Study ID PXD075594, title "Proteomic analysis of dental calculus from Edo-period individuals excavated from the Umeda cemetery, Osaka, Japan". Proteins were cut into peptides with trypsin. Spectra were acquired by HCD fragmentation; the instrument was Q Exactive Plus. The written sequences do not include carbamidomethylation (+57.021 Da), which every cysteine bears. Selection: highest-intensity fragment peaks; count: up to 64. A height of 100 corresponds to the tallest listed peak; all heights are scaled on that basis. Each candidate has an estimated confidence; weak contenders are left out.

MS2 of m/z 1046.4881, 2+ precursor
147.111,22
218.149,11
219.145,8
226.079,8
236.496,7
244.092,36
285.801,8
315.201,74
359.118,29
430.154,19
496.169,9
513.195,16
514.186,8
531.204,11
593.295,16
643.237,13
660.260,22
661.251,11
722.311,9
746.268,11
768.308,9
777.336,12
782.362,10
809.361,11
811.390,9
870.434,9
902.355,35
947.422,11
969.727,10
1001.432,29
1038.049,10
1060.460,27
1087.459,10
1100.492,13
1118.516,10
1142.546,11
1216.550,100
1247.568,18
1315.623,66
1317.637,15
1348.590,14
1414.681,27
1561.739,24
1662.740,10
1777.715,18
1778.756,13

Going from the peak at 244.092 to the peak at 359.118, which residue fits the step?
They sit 115.026 apart, and that matches aspartate (D) (residue mass 115.027).

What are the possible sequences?
1. NEDATFVVGVNHTDYDPAK (99%)

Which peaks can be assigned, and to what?
y1 = 147.11, y2 = 218.15, b2-H2O = 226.08, b2 = 244.09, y3 = 315.20, b3 = 359.12, b4 = 430.15, b5-H2O = 513.20, b5 = 531.20, y5 = 593.30, b6-H2O = 660.26, b6-NH3 = 661.25, b7 = 777.34, y7 = 809.36, y9 = 1060.46, y11 = 1216.55, y12 = 1315.62, y13 = 1414.68, y14 = 1561.74, b15 = 1662.74

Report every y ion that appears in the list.
y1, y2, y3, y5, y7, y9, y11, y12, y13 and y14.

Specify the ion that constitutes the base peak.
m/z 1216.550 is identified as y11, representing the last 11 residues (GVNHTDYDPAK), charge 1+.